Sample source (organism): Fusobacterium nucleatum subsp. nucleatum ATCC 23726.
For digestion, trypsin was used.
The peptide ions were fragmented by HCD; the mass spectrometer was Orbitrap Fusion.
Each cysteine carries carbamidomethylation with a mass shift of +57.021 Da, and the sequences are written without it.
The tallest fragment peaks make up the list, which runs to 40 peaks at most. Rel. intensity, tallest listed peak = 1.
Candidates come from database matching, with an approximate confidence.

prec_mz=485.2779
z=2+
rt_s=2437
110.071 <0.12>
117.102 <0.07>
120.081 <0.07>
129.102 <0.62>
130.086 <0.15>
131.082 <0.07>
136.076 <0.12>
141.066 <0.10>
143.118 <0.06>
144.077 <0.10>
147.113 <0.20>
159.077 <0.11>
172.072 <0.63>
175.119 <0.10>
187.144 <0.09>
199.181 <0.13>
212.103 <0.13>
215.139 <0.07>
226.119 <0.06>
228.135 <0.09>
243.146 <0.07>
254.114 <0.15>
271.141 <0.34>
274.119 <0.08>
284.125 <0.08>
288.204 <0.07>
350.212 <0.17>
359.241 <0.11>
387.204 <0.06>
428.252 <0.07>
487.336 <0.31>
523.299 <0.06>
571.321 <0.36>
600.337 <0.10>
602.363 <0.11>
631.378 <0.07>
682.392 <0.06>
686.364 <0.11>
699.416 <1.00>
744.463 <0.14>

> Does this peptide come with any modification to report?
The answer is no.

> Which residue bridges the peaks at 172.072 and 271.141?
The observed gap, 99.069, agrees with the residue mass of valine (V), 99.068.

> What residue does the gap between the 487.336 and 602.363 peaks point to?
Subtraction gives 115.027, which matches the residue mass of aspartate (D) (115.027).

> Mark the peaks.
y1 +K: 147.11
y4 +AIR: 487.34
y5 +D: 602.36
y6 +P: 699.42
y6^2+: 350.21
b2 +NG: 172.07
b3 +V: 271.14
y1-H2O: 129.10
y1-NH3: 130.09
y6-NH3: 682.39
b3-NH3: 254.11
a2: 144.08
a3: 243.15
PDA internal: 284.13

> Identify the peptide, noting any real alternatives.
NGVPDAIRK, very strong

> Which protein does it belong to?
Small ribosomal subunit protein uS5 (rpsE, Q8RIH3), residues 52 to 60.

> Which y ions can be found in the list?
y1, y4, y5 and y6.

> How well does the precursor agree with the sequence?
Referenced to the computed m/z of 485.2774, the error is +0.9 ppm.

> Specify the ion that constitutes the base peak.
The ion y6 gives the peak at m/z 699.416; it corresponds to the last 6 residues (PDAIRK), charge 1+.